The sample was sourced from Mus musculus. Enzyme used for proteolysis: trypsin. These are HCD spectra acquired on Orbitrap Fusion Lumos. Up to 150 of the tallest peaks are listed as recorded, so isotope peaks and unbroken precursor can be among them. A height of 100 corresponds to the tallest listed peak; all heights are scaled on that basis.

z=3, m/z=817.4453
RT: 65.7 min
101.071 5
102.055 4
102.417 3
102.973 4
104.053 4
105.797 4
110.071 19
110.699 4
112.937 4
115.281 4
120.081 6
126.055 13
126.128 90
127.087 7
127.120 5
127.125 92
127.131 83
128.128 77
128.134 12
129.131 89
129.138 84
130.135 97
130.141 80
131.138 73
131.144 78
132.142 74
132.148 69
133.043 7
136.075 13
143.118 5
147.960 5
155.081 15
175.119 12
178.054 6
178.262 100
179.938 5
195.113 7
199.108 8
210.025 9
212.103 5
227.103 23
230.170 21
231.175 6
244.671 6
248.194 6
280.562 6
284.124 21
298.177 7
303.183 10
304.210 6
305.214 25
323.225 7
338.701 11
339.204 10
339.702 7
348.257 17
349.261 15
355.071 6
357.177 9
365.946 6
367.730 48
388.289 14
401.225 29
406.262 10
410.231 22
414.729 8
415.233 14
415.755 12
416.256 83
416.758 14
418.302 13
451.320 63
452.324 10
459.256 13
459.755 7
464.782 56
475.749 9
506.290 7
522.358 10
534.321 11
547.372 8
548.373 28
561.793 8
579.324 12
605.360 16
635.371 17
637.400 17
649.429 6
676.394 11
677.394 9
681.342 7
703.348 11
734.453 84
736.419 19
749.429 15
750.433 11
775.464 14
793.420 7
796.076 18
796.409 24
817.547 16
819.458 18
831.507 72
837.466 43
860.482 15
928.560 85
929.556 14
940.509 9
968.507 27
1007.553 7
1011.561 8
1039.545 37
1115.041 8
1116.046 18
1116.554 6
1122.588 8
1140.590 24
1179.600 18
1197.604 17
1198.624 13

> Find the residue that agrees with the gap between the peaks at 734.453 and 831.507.
The residue mass of proline (P) is 97.053, which matches the gap of 97.054.

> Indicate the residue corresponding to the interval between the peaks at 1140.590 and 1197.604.
The interval measures 57.014 and matches glycine (G), residue mass 57.021.

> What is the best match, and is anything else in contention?
[TMTpro]-TQTTTMATGPEVPPPWK[TMTpro]
Conf.: 0.99

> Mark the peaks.
y1	451.320
y2	637.400
y3	734.453
y3++	367.730
y4	831.507
y4++	416.256
y5	928.560
y5++	464.782
b1	406.262
b2	534.321
b3	635.371
b4	736.419
b5	837.466
b6	968.507
b7	1039.545
b8	1140.590
b9	1197.604
b5-H2O	819.458
b8-H2O	1122.588
b9-H2O	1179.600
a6	940.509
int GP-CO	127.087
int GP	155.081
int PP	195.113
int PE-CO	199.108
int PE	227.103
int GPE	284.124
imm Q	101.071
imm E	102.055
imm M	104.053
whole tag	305.214
reporter ion	126.128
reporter ion	127.120
reporter ion	127.125
reporter ion	127.131
reporter ion	128.128
reporter ion	128.134
reporter ion	129.131
reporter ion	129.138
reporter ion	130.135
reporter ion	130.141
reporter ion	131.138
reporter ion	131.144
reporter ion	132.142
reporter ion	132.148
y4++ isotope	416.758
y1 isotope	452.324
y5 isotope	929.556
Likely co-fragmented peptide: [TMTpro]-SNVASTAAC[Carbamidomethyl]SSASSLGLGLAYR (3+), giving y1 175.119, b2 506.290, y5 579.324, b3 605.360, b4 676.394, y7 749.429